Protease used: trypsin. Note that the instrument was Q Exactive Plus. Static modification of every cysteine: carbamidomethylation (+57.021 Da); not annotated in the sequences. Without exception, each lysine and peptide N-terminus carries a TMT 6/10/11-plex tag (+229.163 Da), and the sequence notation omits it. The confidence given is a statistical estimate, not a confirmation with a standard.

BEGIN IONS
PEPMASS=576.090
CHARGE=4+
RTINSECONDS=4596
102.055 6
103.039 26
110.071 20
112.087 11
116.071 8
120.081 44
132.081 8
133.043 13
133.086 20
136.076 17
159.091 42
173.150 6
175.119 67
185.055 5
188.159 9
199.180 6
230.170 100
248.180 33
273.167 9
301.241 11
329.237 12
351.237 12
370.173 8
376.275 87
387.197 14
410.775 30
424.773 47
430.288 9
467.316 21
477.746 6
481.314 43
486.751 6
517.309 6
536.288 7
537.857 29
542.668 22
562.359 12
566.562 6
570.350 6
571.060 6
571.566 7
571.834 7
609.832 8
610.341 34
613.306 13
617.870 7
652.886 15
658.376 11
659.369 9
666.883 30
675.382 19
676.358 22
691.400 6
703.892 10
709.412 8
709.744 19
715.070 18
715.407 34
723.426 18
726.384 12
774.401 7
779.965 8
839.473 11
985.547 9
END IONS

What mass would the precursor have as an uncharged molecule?
M = (m/z − 1.00728) × 4 = 2300.331 Da.

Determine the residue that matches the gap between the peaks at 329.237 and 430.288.
The distance between the peaks is 101.051, which fits the residue mass of threonine (T), 101.048.

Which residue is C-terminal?
Arginine [R].

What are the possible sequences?
VTMDKEGLLLLSRPDR, 99%

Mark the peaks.
whole tag 230.170; y1 175.119; b7(2+) 610.341; b8(2+) 666.883; y12(3+) 542.668; b4 676.358; b15(3+) 709.744; b9(2+) 723.426; y3 387.197; y5-NH3 613.306; b1 329.237; y6-NH3 726.384; y15(3+) 658.376; y7-NH3 839.473; a1 301.241; imm R-NH3 112.087; b2 430.288; b10(2+) 779.965; y3-NH3 370.173; parent-NH3(4+) 571.834; y10(2+) 570.350; b5(2+) 517.309; imm E 102.055